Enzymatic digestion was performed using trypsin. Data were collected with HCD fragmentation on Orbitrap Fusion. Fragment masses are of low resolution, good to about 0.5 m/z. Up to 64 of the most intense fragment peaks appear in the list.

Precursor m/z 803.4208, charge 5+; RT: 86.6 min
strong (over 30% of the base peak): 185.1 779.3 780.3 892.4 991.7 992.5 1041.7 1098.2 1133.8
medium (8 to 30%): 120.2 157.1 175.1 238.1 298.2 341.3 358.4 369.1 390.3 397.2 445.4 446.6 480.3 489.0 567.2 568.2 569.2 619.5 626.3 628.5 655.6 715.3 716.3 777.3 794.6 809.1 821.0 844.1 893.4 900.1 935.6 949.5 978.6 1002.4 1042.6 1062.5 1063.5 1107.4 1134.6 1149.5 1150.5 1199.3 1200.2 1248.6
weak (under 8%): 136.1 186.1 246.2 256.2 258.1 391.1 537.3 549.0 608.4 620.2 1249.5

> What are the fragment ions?
175.1: y1 | 246.2: y2 | 480.3: y4 | 567.2: y5 | 779.3: y7 | 390.3: y7^2 | 892.4: y8 | 991.7: y9 | 1062.5: y10 | 1248.6: y12 | 809.1: y16^2 | 185.1: b2 | 298.2: b3 | 397.2: b4 | 1107.4: b10 | 1041.7: b18^2 | 1098.2: b19^2 | 1133.8: b20^2 | 1199.3: b21^2 | 608.4: b6-NH3 | 157.1: a2 or y1-H2O | 120.2: imm F | 136.1: imm Y | 780.3: y7 13C | 893.4: y8 13C | 1063.5: y10 13C | 1249.5: y12 13C

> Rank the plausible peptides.
LAIVIDDFGYRPHNENQVLAMPSAISVAVLPDSPHAR (confidence 0.99)

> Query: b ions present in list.
b2, b3, b4, b10, b18, b19, b20 and b21.

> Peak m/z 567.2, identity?
That's y5 at m/z 567.2, in other words the last 5 residues (SPHAR), charge 1+.

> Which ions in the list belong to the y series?
y1, y2, y4, y5, y7, y8, y9, y10, y12 and y16.